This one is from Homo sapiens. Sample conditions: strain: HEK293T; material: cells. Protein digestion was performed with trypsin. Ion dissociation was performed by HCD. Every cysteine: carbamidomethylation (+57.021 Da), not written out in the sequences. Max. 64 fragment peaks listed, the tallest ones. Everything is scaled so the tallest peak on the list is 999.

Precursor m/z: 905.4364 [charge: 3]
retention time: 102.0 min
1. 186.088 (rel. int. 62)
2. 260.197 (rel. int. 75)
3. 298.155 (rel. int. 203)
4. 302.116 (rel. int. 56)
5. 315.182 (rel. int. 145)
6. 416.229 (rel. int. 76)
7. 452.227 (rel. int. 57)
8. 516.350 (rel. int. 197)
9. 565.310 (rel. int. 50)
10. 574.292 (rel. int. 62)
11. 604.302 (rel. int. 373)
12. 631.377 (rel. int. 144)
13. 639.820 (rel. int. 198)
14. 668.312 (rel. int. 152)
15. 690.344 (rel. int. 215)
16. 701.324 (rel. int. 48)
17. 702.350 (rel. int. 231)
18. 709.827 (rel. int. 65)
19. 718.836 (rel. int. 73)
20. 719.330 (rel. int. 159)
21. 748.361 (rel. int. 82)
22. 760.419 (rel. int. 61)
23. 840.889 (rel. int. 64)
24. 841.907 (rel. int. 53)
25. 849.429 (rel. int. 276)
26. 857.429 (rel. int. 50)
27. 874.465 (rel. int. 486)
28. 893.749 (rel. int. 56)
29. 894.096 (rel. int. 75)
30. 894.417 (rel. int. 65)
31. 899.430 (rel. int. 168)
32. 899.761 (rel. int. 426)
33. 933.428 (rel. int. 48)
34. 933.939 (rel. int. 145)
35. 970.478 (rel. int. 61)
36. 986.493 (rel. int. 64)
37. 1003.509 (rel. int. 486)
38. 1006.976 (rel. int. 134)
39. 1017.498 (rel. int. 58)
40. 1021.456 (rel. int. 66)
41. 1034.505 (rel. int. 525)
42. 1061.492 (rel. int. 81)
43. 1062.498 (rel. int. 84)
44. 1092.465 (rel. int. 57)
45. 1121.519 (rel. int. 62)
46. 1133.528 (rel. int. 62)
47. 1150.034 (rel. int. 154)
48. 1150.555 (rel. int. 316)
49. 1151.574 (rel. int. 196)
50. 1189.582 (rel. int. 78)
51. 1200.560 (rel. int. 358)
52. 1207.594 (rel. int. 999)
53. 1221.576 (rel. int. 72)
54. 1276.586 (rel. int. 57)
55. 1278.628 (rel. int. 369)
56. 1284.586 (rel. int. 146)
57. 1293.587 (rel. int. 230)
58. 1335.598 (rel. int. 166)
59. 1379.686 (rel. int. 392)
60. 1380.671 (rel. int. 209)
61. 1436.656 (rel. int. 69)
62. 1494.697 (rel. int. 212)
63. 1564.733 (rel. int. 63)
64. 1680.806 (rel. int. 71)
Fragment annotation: [(260.20, "y2"), (516.35, "y4"), (631.38, "y5"), (760.42, "y6"), (874.47, "y7"), (1003.51, "y8"), (1150.56, "y9"), (1207.59, "y10"), (604.30, "y10++"), (1278.63, "y11"), (639.82, "y11++"), (1379.69, "y12"), (690.34, "y12++"), (1494.70, "y13"), (1680.81, "y14"), (840.89, "y14++"), (933.43, "y16++"), (1006.98, "y17++"), (1121.52, "y19++"), (1150.03, "y20++"), (1200.56, "y21++"), (1293.59, "y22++"), (315.18, "b2"), (416.23, "b3"), (574.29, "b5"), (702.35, "b6"), (849.43, "b7"), (1034.51, "b9"), (1335.60, "b11"), (668.31, "b11++"), (1436.66, "b12"), (718.84, "b12++"), (1564.73, "b14"), (1284.59, "b22++"), (857.43, "y7-NH3"), (986.49, "y8-NH3"), (1133.53, "y9-NH3"), (1189.58, "y10-H2O"), (1062.50, "y18-NH3++"), (298.16, "b2-NH3"), (1017.50, "b9-NH3"), (709.83, "b12-H2O++"), (899.43, "parent-H2O+++"), (899.76, "parent-NH3+++"), (186.09, "int. GQ"), (302.12, "int. WD")]
Assignment: KWTGTQFGQWDTAGFENEDQKLK (99%)
Formula: C122H176N32O39
Theoretical neutral mass: 2713.2772 Da
Matched intensity: 85%
Backbone bonds with an ion: 20 of 22
Protein: Lysine-rich nucleolar protein 1 (KNOP1, Q1ED39)
Measured neutral mass: 2713.287 Da